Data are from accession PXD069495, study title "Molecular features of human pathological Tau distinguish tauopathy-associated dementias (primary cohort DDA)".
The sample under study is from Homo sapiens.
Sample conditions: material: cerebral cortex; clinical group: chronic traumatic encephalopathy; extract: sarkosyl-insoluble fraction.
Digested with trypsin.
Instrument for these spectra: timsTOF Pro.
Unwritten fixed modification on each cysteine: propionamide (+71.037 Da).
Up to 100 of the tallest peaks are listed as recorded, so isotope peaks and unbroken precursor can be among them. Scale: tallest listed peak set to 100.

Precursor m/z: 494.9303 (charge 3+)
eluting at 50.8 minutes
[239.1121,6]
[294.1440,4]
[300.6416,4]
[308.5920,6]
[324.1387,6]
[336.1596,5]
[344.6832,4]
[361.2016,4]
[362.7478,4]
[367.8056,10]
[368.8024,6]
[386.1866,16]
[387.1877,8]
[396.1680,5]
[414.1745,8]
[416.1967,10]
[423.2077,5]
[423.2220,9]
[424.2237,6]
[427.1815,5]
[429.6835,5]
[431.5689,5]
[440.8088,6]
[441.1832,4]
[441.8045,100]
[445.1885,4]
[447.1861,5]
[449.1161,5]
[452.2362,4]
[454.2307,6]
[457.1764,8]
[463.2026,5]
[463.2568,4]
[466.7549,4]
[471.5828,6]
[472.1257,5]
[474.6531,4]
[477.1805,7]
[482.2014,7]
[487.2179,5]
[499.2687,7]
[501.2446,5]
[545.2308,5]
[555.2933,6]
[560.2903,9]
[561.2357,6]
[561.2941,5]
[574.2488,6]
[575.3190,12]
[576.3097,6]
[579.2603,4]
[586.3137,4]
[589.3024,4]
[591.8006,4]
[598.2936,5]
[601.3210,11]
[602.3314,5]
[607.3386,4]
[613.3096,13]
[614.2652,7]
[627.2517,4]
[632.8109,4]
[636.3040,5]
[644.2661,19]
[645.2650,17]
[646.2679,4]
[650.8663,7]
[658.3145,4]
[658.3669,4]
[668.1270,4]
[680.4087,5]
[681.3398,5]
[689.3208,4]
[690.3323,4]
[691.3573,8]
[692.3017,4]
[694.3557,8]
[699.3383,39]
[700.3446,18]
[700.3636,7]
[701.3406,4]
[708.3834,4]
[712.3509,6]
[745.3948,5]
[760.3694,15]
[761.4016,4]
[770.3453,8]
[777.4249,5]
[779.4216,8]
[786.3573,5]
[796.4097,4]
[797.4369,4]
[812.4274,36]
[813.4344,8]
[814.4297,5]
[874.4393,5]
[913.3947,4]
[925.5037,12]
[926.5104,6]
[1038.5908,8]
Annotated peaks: 699.3383 y6+ | 812.4274 y7+ | 925.5037 y8+ | 463.2568 y8++ | 1038.5908 y9+ | 445.1885 b4+ | 681.3398 y6-H2O+ | 575.3190 y10-NH3++ | 427.1815 b4-H2O+ | 560.2903 b10-NH3++ | 700.3446 y6+ isotope | 813.4344 y7+ isotope | 926.5104 y8+ isotope
Top hit: AACQLLISQHEAK [low]